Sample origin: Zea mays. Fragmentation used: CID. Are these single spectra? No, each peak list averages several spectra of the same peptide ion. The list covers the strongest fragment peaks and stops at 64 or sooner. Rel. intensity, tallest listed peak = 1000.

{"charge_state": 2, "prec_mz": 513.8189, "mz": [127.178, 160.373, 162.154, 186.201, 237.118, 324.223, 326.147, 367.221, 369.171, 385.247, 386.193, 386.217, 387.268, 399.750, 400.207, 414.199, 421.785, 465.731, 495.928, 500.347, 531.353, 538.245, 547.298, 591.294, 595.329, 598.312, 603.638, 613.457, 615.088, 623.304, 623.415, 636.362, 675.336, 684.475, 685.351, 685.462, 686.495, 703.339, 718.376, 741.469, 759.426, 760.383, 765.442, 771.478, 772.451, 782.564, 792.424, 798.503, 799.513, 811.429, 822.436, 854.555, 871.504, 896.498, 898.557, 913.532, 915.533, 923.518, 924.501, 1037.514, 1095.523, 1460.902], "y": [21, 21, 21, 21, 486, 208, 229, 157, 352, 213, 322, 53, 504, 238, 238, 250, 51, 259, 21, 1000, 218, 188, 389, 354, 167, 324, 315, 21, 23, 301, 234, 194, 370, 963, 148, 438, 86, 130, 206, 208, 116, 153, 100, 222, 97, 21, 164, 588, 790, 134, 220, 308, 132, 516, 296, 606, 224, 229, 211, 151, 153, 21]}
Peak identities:
mz,ion
387.268,y(3) +VLR
500.347,y(4) +L
613.457,y(5) +L
684.475,y(6) +A
798.503,y(7) +N
399.750,y(7)(2+)
913.532,y(8) +D
414.199,b(4)
896.498,y(8)-NH3
326.147,b(3)-NH3
386.193,a(4)
Peptide call: LDNALLVLR (99%)
Elemental formula: C46H83N13O13 | Calculated mass: 1025.6233 Da | Matched intensity: 34%